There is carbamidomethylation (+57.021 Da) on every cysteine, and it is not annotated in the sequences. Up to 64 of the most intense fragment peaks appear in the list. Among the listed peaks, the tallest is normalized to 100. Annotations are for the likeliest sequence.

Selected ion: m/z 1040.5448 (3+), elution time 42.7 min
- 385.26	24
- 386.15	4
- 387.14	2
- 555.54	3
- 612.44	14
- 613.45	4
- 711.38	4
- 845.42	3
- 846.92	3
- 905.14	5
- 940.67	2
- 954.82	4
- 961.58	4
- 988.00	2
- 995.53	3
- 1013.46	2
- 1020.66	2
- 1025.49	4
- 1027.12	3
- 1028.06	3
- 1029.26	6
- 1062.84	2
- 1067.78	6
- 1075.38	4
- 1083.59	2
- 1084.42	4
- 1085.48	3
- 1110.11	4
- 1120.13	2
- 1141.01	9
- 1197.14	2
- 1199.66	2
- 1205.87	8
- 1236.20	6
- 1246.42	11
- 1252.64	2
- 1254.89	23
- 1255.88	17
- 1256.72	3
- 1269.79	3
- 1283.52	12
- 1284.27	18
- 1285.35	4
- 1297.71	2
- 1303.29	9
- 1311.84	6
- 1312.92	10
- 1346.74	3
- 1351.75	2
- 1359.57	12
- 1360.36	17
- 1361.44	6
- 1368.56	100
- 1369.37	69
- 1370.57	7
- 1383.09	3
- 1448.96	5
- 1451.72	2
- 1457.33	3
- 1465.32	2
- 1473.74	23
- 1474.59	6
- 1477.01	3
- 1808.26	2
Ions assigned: 385.26 = y3, 386.15 = y3 iso1, 555.54 = y5, 612.44 = y6, 613.45 = y6 iso1, 711.38 = y7, 954.82 = y9, 961.58 = b19++, 1027.12 = b20++, 1067.78 = y10, 1083.59 = b21++, 1141.01 = b22++, 1254.89 = b24++, 1269.79 = y25-H2O++, 1283.52 = b25++, 1311.84 = b26++, 1312.92 = y12, 1359.57 = b27-H2O++, 1368.56 = b27++, 1473.74 = b29++
Top hit: EHPVTGGGLPTYGTEVLVNMINEVGGLPLR
Certainty: fairly high
Modifications: none
Matched intensity: 50%
Backbone bonds with an ion: 11 of 29
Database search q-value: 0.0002
Precursor neutral mass: 3118.613 Da
Residues the ladder does not order: E1-V18, P28-L29

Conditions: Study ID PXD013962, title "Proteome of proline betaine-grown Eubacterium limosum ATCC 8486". Sample species: Eubacterium limosum. Recorded for this sample: strain: ATCC 8486; material: cells; medium: defined medium with 50 mM proline betaine; treatment: growth substrate proline betaine. Digestion protease: trypsin. The instrument used was Orbitrap Fusion. Fragment tolerance: 0.5 m/z.